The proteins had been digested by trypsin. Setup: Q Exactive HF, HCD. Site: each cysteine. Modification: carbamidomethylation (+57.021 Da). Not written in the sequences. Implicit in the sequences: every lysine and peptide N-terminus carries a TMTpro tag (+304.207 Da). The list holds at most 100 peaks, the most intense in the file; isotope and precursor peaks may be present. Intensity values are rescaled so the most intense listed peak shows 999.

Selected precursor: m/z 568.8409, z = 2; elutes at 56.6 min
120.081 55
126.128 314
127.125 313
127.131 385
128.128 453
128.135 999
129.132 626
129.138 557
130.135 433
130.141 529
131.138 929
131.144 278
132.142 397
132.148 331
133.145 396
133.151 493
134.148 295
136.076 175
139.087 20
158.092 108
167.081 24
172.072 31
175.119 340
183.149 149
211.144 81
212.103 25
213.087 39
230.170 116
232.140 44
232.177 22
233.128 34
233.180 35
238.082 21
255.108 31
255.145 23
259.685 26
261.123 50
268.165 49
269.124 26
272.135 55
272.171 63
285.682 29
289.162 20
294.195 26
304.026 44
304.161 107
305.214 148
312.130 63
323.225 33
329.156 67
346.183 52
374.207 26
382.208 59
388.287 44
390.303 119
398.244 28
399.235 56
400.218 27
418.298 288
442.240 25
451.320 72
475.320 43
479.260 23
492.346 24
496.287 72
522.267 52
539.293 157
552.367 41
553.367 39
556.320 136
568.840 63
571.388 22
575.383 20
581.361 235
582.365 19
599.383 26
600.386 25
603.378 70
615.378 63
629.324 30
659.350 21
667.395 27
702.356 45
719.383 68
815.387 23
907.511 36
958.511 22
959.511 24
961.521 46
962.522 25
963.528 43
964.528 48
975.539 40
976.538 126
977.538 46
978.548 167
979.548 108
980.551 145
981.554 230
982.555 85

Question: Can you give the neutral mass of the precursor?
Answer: 1135.667 Da, calculated as (m/z − 1.00728) × 2.

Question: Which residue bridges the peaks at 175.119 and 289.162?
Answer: Observed difference: 114.043. Matching residue: asparagine (N). Residue mass: 114.043.

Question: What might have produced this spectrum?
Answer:
#1 LYPIGNR, 99%

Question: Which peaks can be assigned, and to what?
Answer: {"128.135": "reporter", "131.138": "reporter", "129.132": "reporter", "129.138": "reporter", "130.141": "reporter", "133.151": "reporter", "128.128": "reporter", "130.135": "reporter", "132.142": "reporter", "133.145": "reporter", "127.131": "reporter", "175.119": "y1", "132.148": "reporter", "126.128": "reporter", "127.125": "reporter", "134.148": "reporter", "418.298": "b1", "131.144": "reporter", "581.361": "b2", "136.076": "imm. Y", "539.293": "y5-NH3", "305.214": "cleaved tag", "556.320": "y5", "390.303": "a1", "158.092": "y1-NH3", "719.383": "y6", "329.156": "y3-NH3", "568.840": "prec(2+)", "382.208": "int PIGN", "272.135": "y2-NH3", "346.183": "y3", "268.165": "int PIG", "702.356": "y6-NH3", "374.207": "int YPI", "442.240": "y4-NH3", "289.162": "y2", "582.365": "b2 isotope"}

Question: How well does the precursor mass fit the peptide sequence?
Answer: Using the theoretical m/z of 568.8410, one obtains an error of -0.2 ppm.

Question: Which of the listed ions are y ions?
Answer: y1, y2, y3, y5 and y6.